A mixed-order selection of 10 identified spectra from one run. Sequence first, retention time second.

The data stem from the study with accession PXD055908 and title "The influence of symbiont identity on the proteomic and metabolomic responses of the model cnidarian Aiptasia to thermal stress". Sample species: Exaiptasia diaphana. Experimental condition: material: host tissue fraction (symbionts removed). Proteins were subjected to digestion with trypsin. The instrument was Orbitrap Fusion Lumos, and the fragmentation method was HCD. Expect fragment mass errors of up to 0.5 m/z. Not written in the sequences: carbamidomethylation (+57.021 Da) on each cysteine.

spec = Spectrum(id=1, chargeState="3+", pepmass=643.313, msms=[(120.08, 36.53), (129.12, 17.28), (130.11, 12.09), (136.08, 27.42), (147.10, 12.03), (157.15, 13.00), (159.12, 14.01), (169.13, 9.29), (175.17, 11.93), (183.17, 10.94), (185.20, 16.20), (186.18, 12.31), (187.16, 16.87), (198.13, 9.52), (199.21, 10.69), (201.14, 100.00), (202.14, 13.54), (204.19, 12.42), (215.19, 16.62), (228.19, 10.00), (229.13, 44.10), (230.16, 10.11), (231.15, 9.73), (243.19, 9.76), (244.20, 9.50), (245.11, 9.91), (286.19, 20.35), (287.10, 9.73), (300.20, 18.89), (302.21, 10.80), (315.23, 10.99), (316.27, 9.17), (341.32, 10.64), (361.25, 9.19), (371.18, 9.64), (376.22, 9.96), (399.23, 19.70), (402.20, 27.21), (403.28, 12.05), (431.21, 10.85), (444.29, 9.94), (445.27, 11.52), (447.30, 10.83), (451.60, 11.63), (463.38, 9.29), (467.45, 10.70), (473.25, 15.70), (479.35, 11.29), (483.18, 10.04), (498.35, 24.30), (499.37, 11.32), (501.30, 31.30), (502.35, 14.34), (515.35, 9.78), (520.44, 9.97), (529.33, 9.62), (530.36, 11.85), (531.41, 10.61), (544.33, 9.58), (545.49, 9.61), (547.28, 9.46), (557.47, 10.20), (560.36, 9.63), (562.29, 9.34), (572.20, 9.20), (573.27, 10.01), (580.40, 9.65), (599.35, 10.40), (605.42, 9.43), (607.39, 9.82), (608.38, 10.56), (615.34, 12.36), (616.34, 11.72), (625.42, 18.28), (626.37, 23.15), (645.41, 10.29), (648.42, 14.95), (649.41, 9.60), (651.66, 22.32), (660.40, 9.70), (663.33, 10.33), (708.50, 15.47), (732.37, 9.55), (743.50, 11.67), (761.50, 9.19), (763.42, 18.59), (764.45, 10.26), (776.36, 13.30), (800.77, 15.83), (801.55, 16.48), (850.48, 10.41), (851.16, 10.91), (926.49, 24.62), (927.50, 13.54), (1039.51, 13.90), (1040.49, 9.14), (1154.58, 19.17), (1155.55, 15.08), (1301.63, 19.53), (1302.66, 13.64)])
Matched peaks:
Imm-F	120.08
y1-H2O	129.12
Imm-Y	136.08
y1	147.10
y2-NH3	187.16
a2	201.14
y2	204.19
b2	229.13
a3	300.20
y3-NH3	302.21
b8^2	445.27
y4	447.30
b9^2	501.30
y9^2	520.44
y5-NH3	544.33
y6	648.42
y13^2	743.50
y7	763.42
y7 iso1	764.45
y15^2	850.48
y8	926.49
y8 iso1	927.50
y9	1039.51
y9 iso1	1040.49
y10	1154.58
y10 iso1	1155.55
y11	1301.63
y11 iso1	1302.66
Hits:
#1 DLVDAIFDLYDSNKDGK | 99%
Recorded at 76.6 min

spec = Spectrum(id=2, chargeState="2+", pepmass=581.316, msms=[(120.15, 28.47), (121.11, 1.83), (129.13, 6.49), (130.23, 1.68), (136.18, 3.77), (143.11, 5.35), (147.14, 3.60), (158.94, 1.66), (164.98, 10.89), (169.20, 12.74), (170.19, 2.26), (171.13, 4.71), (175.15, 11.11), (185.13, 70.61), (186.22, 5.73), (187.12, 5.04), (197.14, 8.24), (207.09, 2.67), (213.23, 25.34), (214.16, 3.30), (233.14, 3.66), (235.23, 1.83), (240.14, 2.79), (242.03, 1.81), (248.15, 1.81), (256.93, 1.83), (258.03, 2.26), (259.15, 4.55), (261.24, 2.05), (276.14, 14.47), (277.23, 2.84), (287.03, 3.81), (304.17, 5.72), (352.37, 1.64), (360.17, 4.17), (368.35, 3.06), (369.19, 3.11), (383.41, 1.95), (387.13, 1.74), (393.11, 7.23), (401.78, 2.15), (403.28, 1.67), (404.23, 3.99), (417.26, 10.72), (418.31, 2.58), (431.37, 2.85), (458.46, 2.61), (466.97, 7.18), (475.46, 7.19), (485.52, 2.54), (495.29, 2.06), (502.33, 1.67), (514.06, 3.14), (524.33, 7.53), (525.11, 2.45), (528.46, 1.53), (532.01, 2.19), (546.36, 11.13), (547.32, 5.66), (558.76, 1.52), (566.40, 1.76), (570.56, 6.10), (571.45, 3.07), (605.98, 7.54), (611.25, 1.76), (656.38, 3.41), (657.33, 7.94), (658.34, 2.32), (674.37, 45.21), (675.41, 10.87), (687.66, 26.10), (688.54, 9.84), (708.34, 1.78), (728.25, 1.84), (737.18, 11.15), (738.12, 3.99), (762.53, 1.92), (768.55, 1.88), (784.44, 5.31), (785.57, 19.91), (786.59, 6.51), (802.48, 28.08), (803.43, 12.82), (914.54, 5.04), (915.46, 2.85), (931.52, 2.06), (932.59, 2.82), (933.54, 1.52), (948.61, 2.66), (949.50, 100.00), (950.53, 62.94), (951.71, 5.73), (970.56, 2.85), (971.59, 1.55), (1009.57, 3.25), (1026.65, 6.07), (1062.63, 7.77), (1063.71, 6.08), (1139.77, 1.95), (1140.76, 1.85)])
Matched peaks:
Imm-F	120.15
y1	175.15
a2	185.13
b2	213.23
y2	304.17
b3	360.17
y6^2	401.78
y3	417.26
y3 iso1	418.31
y4	546.36
y5-H2O	656.38
y5-NH3	657.33
y5-NH3 iso1	658.34
y5	674.37
y5 iso1	675.41
y6-H2O	784.44
y6	802.48
y6 iso1	803.43
y7-H2O	931.52
y7	949.50
y7 iso1	950.53
b8-NH3	970.56
b8-NH3 iso1	971.59
y8	1062.63
y8 iso1	1063.71
Hits:
#1 VIFQQEIER | 99%
Recorded at 35.6 min

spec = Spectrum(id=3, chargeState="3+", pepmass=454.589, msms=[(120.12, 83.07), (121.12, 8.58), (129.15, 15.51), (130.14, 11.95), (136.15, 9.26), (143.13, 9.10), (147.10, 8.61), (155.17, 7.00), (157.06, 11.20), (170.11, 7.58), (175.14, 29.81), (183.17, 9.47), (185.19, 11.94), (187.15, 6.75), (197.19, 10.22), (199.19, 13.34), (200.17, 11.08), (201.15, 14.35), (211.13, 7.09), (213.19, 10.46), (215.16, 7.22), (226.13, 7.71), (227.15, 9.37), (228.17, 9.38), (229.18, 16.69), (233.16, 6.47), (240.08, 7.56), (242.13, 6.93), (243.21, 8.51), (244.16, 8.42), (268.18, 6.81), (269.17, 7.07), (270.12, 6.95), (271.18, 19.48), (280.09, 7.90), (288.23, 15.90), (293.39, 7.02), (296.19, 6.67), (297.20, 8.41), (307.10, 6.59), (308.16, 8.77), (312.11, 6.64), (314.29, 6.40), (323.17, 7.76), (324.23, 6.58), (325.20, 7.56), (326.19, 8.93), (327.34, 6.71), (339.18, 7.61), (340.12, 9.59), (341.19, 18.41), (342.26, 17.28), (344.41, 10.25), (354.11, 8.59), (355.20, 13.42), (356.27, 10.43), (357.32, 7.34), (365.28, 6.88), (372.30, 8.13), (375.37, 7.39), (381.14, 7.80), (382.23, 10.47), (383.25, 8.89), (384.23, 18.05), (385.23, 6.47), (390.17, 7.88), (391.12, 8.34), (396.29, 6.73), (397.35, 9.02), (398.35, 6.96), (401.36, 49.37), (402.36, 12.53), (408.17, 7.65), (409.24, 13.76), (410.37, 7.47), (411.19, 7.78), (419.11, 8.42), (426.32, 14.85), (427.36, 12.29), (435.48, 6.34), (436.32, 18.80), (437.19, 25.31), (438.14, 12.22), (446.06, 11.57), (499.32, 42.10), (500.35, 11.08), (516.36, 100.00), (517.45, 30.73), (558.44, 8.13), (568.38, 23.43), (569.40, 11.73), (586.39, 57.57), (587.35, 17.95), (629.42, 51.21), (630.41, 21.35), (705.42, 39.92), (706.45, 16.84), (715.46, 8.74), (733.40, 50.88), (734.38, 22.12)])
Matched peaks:
Imm-F	120.12
a1	129.15
y1	175.14
a2	243.21
b2	271.18
y2	288.23
b3	384.23
b3 iso1	385.23
y3	401.36
y3 iso1	402.36
b4	499.32
b4 iso1	500.35
y4	516.36
y4 iso1	517.45
b5	586.39
b5 iso1	587.35
y5	629.42
y5 iso1	630.41
b6	733.40
b6 iso1	734.38
Hits:
#1 RNLDSFLDLIR | 99%
Recorded at 61.7 min

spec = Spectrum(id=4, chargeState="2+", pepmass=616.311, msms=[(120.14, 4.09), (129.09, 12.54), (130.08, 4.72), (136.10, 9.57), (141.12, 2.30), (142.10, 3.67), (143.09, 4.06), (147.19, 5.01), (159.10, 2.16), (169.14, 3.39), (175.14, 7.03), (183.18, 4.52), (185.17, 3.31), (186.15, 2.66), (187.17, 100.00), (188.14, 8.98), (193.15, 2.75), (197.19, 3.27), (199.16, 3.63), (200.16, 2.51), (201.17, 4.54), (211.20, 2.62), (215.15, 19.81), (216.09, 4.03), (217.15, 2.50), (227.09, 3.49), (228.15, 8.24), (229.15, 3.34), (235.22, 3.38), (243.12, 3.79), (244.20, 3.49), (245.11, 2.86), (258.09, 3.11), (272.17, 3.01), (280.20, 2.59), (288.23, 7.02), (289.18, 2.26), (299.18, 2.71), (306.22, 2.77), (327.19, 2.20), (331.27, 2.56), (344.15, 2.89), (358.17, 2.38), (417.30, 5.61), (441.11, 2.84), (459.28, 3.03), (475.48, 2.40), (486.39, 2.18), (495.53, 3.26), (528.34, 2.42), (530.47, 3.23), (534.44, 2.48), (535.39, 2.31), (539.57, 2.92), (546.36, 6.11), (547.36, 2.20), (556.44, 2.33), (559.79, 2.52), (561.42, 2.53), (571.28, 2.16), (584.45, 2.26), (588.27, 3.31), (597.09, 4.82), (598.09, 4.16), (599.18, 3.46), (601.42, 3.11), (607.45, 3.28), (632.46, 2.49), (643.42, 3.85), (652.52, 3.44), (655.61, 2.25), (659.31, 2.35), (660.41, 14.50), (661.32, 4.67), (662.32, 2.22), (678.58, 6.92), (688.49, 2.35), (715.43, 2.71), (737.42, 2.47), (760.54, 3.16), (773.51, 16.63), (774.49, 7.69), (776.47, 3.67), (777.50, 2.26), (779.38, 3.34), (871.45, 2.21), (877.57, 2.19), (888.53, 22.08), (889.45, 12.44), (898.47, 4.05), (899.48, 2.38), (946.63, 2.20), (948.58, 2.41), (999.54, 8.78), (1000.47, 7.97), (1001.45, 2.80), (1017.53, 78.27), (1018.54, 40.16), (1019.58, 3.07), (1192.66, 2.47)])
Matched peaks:
y1	175.14
a2	187.17
b2-H2O	197.19
b2	215.15
y2	288.23
b3	344.15
y3	417.30
b4	459.28
y4-H2O	528.34
y4	546.36
y4 iso1	547.36
y5	660.41
y5 iso1	661.32
y6	773.51
y6 iso1	774.49
y7-NH3	871.45
y7	888.53
y7 iso1	889.45
y8-H2O	999.54
y8	1017.53
y8 iso1	1018.54
Hits:
#1 TIEDLNEELR | 99%
Recorded at 39.3 min

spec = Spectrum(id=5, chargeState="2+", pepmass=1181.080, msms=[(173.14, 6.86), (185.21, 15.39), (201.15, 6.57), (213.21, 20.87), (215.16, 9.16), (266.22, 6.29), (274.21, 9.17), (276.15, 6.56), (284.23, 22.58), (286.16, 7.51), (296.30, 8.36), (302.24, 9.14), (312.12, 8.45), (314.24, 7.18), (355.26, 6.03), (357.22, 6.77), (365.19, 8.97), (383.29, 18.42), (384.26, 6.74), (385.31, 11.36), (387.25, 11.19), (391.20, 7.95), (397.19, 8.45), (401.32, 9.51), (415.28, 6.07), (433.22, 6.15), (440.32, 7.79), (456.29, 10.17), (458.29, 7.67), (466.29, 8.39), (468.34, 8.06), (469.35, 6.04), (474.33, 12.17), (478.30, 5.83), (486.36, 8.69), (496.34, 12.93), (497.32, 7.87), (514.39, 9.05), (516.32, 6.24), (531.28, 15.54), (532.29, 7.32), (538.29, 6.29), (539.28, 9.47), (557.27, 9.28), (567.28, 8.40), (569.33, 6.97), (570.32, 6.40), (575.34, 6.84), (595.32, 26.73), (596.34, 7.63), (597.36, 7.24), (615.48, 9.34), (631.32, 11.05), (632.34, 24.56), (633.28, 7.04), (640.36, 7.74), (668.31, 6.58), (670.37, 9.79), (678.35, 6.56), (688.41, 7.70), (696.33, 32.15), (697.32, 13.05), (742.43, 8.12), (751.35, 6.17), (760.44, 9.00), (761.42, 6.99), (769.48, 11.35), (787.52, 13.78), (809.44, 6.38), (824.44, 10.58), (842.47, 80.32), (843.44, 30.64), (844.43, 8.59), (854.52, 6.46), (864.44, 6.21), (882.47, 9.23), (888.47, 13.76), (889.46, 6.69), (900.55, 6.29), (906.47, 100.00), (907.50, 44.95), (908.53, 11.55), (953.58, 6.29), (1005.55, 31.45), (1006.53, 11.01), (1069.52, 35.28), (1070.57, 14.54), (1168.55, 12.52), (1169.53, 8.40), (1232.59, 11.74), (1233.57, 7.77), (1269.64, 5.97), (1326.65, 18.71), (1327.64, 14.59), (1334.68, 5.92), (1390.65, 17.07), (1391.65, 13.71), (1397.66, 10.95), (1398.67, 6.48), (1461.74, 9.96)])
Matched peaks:
a2	185.21
b2	213.21
y2	276.15
a3	286.16
b3-H2O	296.30
b3	314.24
b4-H2O	383.29
y3	391.20
b4	401.32
a5	486.36
b5-H2O	496.34
b5	514.39
y4	538.29
y5	595.32
y5 iso1	596.34
b6	615.48
y6-H2O	678.35
y6	696.33
y6 iso1	697.32
b8-H2O	769.48
b8	787.52
y7	809.44
b9-H2O	882.47
y8-H2O	888.47
b9	900.55
y8	906.47
y8 iso1	907.50
b10-H2O	953.58
y9	1069.52
y9 iso1	1070.57
y10	1232.59
y10 iso1	1233.57
y12	1390.65
y12 iso1	1391.65
y13	1461.74
Hits:
#1 VLTSLTGDLAGTYYPLTGM(ox)DEK | 99%
Recorded at 63.9 min

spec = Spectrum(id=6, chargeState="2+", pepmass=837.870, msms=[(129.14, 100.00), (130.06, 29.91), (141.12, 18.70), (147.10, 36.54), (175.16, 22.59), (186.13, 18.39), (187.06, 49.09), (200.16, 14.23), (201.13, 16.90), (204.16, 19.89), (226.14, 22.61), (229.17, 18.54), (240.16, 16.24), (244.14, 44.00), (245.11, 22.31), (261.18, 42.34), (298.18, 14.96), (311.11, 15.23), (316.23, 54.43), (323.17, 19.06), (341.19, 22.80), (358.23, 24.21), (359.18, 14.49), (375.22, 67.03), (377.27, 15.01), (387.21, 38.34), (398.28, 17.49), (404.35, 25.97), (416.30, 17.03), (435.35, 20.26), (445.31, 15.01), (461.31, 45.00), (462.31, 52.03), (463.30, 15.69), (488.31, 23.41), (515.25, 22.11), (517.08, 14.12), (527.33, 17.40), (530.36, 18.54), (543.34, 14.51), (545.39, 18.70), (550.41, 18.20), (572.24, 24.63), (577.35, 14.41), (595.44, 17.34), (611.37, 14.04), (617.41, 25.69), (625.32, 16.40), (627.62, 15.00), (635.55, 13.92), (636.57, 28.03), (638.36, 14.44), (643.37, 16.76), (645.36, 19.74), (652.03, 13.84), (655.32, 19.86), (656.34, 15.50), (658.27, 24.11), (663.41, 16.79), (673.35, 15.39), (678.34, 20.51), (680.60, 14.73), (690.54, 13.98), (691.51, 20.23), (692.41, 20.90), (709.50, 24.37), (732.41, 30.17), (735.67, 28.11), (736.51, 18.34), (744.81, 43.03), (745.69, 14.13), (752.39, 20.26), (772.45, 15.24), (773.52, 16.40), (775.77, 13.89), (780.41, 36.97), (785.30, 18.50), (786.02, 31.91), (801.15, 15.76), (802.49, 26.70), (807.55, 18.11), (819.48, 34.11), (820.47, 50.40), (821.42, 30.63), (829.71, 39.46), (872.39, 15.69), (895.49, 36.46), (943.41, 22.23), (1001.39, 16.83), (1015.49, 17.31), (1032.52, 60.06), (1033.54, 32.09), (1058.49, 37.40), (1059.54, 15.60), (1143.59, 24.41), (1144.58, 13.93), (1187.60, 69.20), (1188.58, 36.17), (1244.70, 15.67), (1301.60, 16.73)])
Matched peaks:
y1-H2O	129.14
y1	147.10
b2	187.06
y2-NH3	244.14
y2	261.18
b3-H2O	298.18
b3	316.23
y3-NH3	358.23
y3	375.22
b4	387.21
y4	488.31
b5	515.25
y5	617.41
b6-H2O	625.32
b6	643.37
y11^2	680.60
y6	732.41
y12^2	744.81
a7	752.39
b7	780.41
y13^2	802.49
y7	895.49
b8	943.41
y8-NH3	1015.49
y8	1032.52
y8 iso1	1033.54
b9	1058.49
b9 iso1	1059.54
y9-NH3	1143.59
y9-NH3 iso1	1144.58
b10	1187.60
b10 iso1	1188.58
Hits:
#1 ADEAQQHYDEINNK | 99%
Recorded at 16.4 min

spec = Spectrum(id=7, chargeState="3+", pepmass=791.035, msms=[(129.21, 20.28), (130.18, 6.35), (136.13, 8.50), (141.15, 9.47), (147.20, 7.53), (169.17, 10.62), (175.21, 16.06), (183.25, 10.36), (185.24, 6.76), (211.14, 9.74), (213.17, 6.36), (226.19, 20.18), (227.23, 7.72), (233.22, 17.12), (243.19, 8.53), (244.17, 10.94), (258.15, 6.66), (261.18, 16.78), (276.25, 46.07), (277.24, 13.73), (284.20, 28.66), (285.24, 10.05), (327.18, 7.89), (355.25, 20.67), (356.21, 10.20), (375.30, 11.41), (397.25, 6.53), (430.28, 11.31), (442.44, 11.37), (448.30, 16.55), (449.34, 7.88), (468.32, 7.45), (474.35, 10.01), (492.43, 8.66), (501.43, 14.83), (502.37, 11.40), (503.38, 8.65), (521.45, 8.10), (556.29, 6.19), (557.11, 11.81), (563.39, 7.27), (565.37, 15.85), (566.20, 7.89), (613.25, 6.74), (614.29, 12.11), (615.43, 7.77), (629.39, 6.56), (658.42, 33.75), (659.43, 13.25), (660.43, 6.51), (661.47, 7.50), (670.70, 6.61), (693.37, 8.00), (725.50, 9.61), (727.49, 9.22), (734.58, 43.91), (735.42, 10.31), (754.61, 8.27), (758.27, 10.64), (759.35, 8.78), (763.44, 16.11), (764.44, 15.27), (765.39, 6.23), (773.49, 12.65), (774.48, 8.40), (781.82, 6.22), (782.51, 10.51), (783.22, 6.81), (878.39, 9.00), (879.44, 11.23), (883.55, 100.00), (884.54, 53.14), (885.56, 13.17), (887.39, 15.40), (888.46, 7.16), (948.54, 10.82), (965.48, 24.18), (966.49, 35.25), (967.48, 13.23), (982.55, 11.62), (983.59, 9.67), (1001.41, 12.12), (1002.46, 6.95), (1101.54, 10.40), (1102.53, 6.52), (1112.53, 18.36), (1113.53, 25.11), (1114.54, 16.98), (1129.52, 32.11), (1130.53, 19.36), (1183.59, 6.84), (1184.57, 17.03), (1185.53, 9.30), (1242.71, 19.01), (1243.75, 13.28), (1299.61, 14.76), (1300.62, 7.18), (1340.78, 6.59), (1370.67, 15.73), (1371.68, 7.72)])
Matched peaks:
Imm-Y	136.13
y1	175.21
y2-H2O	258.15
y2	276.25
y3	375.30
y8^2	442.44
b9^2	501.43
b10-H2O^2	556.29
b10^2	565.37
b6	629.39
y6	658.42
y6 iso1	659.43
b7	758.27
y8	883.55
y8 iso1	884.54
b8	887.39
b8 iso1	888.46
y9	982.55
b9	1001.41
b9 iso1	1002.46
b10	1129.52
b10 iso1	1130.53
y11	1242.71
y11 iso1	1243.75
y12	1370.67
Hits:
#1 DGGRDQEENQPYVPQPADVTR | 99%
Recorded at 35.7 min

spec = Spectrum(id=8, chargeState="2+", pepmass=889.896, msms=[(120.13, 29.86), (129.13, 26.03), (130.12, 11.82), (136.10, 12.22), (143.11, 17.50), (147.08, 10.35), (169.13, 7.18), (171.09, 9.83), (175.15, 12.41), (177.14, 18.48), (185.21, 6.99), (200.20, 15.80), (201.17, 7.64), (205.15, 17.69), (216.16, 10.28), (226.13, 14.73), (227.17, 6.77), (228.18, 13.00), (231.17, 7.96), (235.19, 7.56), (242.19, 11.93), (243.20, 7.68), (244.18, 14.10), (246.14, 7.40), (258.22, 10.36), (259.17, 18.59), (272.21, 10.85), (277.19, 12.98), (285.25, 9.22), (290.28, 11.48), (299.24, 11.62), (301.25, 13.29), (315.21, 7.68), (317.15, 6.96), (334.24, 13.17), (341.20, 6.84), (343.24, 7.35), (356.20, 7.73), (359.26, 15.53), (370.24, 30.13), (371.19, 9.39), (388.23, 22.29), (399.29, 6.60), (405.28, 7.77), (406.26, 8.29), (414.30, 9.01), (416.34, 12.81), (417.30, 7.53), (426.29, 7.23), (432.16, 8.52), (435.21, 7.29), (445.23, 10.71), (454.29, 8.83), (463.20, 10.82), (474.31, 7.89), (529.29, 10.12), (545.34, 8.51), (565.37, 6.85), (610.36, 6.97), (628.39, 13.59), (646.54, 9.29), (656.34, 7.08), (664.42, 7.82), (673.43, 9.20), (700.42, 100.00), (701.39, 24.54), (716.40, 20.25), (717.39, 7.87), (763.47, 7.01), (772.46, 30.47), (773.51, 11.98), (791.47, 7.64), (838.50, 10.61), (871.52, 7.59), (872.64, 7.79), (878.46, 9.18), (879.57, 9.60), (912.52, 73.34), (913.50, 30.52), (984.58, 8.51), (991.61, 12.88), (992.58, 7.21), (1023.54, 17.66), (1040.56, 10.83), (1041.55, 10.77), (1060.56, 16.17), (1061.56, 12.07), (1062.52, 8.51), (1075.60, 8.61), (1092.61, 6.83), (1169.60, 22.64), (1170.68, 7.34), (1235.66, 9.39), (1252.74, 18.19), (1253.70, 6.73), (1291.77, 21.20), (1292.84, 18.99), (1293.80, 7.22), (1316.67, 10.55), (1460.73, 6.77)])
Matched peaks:
Imm-F	120.13
y1	175.15
a2	177.14
b2	205.15
y2-H2O	228.18
y2	246.14
b3-NH3	317.15
b3	334.24
y3-H2O	341.20
y3	359.26
y7-H2O^2	399.29
a4	435.21
b4-H2O	445.23
b4	463.20
y4	474.31
b5	610.36
y6	700.42
y6 iso1	701.39
y8	912.52
y8 iso1	913.50
y9-NH3	1023.54
y9	1040.56
y10	1169.60
y10 iso1	1170.68
y11	1316.67
Hits:
#1 GFEEFEQPDPEDLAR | 99%
Recorded at 56.6 min

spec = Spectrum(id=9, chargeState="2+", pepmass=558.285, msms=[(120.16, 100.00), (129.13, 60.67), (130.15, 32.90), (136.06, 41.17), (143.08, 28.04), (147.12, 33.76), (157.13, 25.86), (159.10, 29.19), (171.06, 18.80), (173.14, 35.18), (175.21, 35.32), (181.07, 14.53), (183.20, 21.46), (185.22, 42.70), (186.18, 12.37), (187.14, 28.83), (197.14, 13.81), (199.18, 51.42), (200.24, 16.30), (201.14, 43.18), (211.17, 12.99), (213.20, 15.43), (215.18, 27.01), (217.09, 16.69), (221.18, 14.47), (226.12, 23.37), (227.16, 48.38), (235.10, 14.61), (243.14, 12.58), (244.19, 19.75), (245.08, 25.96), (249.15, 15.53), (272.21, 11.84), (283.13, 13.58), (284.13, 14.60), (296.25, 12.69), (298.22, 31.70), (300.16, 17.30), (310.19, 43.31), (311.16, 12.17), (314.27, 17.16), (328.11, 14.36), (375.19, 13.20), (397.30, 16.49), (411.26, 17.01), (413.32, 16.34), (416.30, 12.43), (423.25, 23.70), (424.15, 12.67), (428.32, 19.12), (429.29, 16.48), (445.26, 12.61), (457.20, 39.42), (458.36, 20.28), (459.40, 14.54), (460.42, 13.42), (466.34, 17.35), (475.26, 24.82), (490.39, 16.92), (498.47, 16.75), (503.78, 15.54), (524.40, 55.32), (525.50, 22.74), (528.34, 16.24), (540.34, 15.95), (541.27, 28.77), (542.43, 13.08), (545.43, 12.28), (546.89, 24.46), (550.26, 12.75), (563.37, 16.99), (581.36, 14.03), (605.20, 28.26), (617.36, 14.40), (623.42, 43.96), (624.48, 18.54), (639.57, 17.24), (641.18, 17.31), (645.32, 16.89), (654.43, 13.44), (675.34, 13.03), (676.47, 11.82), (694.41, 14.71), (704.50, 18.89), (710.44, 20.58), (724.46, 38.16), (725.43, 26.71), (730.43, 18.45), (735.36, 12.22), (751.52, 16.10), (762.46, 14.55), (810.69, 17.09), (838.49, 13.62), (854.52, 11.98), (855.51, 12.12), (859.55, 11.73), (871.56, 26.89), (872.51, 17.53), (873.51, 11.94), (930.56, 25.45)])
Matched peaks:
Imm-F	120.16
y1-H2O	129.13
Imm-Y	136.06
y1	147.12
a2	217.09
b2-H2O	227.16
b2	245.08
y2	310.19
y3	423.25
b4-H2O	475.26
y4	524.40
y4 iso1	525.50
y5	623.42
y5 iso1	624.48
b6-H2O	675.34
y6	724.46
y7-NH3	854.52
y7	871.56
y7 iso1	872.51
Hits:
#1 EDFTVTLYK | 99%
Recorded at 46.2 min

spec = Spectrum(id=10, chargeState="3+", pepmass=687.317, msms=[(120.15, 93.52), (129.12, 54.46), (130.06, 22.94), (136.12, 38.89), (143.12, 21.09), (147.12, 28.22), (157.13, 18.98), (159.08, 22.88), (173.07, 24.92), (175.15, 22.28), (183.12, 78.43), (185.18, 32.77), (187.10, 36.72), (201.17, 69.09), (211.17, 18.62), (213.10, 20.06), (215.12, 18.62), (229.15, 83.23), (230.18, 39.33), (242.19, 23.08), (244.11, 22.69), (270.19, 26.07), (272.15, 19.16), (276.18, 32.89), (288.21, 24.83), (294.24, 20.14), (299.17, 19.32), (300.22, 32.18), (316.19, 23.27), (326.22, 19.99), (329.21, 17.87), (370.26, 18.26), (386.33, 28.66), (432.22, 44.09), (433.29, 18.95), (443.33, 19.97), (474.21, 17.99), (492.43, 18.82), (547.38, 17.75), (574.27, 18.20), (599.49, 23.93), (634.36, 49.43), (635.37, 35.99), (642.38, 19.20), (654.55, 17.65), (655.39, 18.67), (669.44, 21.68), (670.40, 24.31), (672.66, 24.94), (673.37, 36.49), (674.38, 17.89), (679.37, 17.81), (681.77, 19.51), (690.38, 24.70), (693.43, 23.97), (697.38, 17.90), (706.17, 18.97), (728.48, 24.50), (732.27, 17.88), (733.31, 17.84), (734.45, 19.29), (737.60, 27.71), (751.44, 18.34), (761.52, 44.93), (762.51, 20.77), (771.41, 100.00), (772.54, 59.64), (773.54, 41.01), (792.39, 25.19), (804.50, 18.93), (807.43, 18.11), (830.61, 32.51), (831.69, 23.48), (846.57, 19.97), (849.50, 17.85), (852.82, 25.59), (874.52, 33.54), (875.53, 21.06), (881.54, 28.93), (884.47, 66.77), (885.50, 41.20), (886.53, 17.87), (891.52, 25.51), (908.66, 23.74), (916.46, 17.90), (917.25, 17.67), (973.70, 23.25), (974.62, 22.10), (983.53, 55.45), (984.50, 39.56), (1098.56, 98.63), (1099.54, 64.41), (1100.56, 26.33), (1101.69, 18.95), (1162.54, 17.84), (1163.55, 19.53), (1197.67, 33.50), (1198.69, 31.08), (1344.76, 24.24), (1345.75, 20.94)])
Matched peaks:
Imm-F	120.15
y1-H2O	157.13
y1	175.15
a2	201.17
b2-H2O	211.17
b2	229.15
y2 or a3	272.15
b3	300.22
y6^2	386.33
y3	432.22
y4	547.38
y10^2	599.49
y5	634.36
y12^2	737.60
y6	771.41
y6 iso1	772.54
y14^2	830.61
y7	884.47
y7 iso1	885.50
y16^2	916.46
y8	983.53
y8 iso1	984.50
y9	1098.56
y9 iso1	1099.54
y10	1197.67
y10 iso1	1198.69
y11	1344.76
y11 iso1	1345.75
Hits:
#1 LDATDAEFVDVIHSDCPR | 99%
Recorded at 54.6 min